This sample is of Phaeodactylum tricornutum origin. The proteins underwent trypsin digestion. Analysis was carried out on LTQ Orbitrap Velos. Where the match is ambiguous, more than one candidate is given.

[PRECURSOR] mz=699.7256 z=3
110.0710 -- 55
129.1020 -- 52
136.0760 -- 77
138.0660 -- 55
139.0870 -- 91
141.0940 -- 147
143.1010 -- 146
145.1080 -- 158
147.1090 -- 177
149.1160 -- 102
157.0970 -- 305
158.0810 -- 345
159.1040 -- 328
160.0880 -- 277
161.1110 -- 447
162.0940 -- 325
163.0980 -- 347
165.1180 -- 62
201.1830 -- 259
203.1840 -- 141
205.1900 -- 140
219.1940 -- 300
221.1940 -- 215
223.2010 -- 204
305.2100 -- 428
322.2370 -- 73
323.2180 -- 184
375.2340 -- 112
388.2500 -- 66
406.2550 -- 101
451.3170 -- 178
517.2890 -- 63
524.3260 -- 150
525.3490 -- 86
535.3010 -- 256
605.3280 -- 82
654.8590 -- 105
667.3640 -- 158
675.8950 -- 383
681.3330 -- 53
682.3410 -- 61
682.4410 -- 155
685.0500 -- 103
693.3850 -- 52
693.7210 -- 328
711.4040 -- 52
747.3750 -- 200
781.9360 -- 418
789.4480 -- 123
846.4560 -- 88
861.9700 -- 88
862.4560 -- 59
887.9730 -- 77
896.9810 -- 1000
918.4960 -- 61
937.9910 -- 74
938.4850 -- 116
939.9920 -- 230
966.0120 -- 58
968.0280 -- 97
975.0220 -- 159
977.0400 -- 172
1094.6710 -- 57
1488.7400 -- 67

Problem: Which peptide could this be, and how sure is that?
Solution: {"(+304.21)-TEPDK(+304.21)ELATEVTR": "secure, 99%"}

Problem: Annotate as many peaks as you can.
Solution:
- tag ion, 305.21
- y(3), 375.23
- b(1), 406.26
- b(2)-H2O, 517.29
- b(2), 535.30
- y(5), 605.33
- b(6)²⁺, 654.86
- y(9)²⁺, 675.90
- p-H2O³⁺, 693.72
- b(7)²⁺, 711.40
- b(4), 747.38
- y(11)²⁺, 781.94
- y(7), 789.45
- y(12)²⁺, 846.46
- b(10)²⁺, 861.97
- y(8), 918.50

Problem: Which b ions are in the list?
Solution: b1, b2, b4, b6, b7 and b10.

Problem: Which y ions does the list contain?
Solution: y3, y5, y7, y8, y9, y11 and y12.

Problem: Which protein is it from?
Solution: Insulysin (PHATRDRAFT_18335, B7FT30), residues 887 to 899.